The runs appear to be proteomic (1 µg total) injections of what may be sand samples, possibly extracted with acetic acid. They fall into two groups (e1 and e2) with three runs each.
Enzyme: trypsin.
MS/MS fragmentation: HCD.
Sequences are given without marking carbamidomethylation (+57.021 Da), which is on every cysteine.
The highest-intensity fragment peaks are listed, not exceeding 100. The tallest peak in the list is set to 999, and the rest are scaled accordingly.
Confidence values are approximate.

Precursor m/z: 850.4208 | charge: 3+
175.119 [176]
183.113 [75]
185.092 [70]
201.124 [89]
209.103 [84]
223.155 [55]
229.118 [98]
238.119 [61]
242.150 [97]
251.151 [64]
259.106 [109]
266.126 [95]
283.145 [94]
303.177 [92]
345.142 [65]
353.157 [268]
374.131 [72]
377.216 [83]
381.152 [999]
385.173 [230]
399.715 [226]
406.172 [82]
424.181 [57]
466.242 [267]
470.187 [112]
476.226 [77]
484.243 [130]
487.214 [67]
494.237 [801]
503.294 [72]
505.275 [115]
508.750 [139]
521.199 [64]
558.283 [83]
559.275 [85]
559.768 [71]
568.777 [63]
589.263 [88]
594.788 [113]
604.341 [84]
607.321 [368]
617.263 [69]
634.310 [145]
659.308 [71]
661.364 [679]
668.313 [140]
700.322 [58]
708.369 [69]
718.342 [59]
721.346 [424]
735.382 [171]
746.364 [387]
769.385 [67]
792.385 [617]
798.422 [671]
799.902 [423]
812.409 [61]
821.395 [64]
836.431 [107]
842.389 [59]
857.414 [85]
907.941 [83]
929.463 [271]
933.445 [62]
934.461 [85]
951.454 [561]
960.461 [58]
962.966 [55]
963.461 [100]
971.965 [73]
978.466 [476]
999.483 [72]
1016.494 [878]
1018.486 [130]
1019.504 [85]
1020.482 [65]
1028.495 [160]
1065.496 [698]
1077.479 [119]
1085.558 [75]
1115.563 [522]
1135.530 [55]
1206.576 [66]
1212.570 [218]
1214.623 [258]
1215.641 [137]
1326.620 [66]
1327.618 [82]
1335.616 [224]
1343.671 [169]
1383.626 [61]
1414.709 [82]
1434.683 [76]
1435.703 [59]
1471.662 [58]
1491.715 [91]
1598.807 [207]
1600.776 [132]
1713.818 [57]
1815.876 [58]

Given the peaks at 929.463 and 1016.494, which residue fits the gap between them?
The gap is 87.031, which matches serine (S), residue mass 87.032.

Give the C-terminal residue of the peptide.
It is arginine (R).

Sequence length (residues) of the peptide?
Peptide length = 25 residues.

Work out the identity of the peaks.
y1 at 175.119, y3 at 303.177, y5 at 503.294, y6 at 604.341, y7 at 661.364, y8 at 798.422, y8²⁺ at 399.715, y9 at 929.463, y10 at 1016.494, y10²⁺ at 508.750, y11 at 1115.563, y11²⁺ at 558.283, y12 at 1214.623, y13 at 1343.671, y14 at 1414.709, y16 at 1598.807, y16²⁺ at 799.902, y17 at 1713.818, y17²⁺ at 857.414, y18²⁺ at 907.941, y19²⁺ at 971.965, y22³⁺ at 769.385, b4 at 381.152, b5 at 494.237, b6 at 607.321, b7 at 735.382, b8 at 836.431, b9 at 951.454, b9²⁺ at 476.226, b11 at 1135.530, b12 at 1206.576, b13 at 1335.616, b13²⁺ at 668.313, b14 at 1434.683, y19-H2O²⁺ at 962.966, y19-NH3²⁺ at 963.461, y20-H2O²⁺ at 1019.504, b9-H2O at 933.445, b12-H2O²⁺ at 594.788, b13-H2O²⁺ at 659.308, a4 at 353.157, a5 at 466.242, internal SI-H2O at 183.113, internal PS at 185.092, internal SI at 201.124, internal AH at 209.103, internal HI-CO at 223.155, internal IQ at 242.150, internal HI at 251.151, internal GAH at 266.126, internal QTD at 345.142, internal PSAE at 385.173, internal PSAEV at 484.243

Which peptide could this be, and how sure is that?
* DGAHIIQTDPSAEVVSMHGTSIGAR (99%)
Probably mixed in: LDSGNFSWASEQTTR [z=2] - b2 at 229.118, y3 at 377.216, b5 at 487.214, y4 at 505.275, y6 at 721.346, y7 at 792.385, y8 at 978.466, y9 at 1065.496, y10 at 1212.570, y12 at 1383.626